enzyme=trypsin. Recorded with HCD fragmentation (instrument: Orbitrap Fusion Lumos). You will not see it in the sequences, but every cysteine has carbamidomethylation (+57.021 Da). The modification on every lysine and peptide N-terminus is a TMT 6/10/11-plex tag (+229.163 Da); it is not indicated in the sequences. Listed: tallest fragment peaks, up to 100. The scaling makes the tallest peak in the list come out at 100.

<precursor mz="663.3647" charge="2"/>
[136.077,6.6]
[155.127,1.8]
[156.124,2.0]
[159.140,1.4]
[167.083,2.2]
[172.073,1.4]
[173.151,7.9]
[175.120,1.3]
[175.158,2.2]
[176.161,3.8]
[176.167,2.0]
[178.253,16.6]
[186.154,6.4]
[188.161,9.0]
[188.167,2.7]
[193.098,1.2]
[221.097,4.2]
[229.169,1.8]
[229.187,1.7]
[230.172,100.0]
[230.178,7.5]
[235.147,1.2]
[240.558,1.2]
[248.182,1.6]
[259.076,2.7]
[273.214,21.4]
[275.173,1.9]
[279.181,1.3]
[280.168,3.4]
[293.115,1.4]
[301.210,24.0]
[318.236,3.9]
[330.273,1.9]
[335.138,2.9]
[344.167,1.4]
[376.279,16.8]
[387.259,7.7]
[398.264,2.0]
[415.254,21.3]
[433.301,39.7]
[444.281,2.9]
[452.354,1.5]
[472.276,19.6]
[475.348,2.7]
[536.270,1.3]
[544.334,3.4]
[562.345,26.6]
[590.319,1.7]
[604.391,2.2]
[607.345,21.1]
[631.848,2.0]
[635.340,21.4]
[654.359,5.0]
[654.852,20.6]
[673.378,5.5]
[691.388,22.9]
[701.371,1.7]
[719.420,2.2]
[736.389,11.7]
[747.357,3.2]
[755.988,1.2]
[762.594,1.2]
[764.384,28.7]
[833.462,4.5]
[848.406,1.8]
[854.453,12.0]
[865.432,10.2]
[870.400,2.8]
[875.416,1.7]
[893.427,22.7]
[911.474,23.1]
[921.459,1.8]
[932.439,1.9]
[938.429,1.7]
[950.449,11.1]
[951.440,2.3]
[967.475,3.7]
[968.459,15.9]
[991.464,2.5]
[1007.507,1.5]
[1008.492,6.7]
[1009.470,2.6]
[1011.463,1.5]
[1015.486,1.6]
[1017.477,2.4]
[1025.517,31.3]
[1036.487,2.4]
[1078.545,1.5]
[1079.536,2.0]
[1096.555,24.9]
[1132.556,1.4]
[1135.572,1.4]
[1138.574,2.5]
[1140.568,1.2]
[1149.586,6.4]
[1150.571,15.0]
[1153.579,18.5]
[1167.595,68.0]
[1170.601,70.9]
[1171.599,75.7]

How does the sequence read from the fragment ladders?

In neutral form, the 2+ precursor at m/z 663.3647 has a mass of 1324.715 Da.

y ladder from the C-terminus, baseline water + proton = 19.018:
y1 376.279: +357.261 = K(+229.16)
y2 433.301: +57.022 = G
y3 562.345: +129.044 = E
y4 691.388: +129.043 = E
y5 854.453: +163.065 = Y
y6 911.474: +57.021 = G
y7 1025.517: +114.043 = N
From the last y ion up to MH+: 300.21 = A with the terminal +229.16

The b ladder begins at 1.007 (a proton) and is read from the N-terminus:
b1 301.210: +300.203 = A with the terminal +229.16
b2 415.254: +114.044 = N
b3 472.276: +57.022 = G
b4 635.340: +163.064 = Y
b5 764.384: +129.044 = E
b6 893.427: +129.043 = E
b7 950.449: +57.022 = G
Last b ion to whole peptide (MH+, less water): 357.26 = K(+229.16)

The matching sequence is ANGYEEGK, which has a calculated mass of 1324.703 Da.

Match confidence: firm
Peak annotations:
136.077  imm(Y)
172.073  internal NG
230.172  whole tag
273.214  a(1)
293.115  internal YE
301.210  b(1)
335.138  internal NGY
376.279  y(1)
387.259  a(2)
415.254  b(2)
433.301  y(2)
444.281  a(3)
472.276  b(3)
544.334  y(3)-18
562.345  y(3)
607.345  a(4)
635.340  b(4)
654.359  precursor-18^2
654.852  precursor-17^2
673.378  y(4)-18
691.388  y(4)
736.389  a(5)
747.357  b(5)-17
764.384  b(5)
854.453  y(5)
865.432  a(6)
875.416  b(6)-18
893.427  b(6)
911.474  y(6)
932.439  b(7)-18
950.449  b(7)
1007.507  y(7)-18
1008.492  y(7)-17
1025.517  y(7)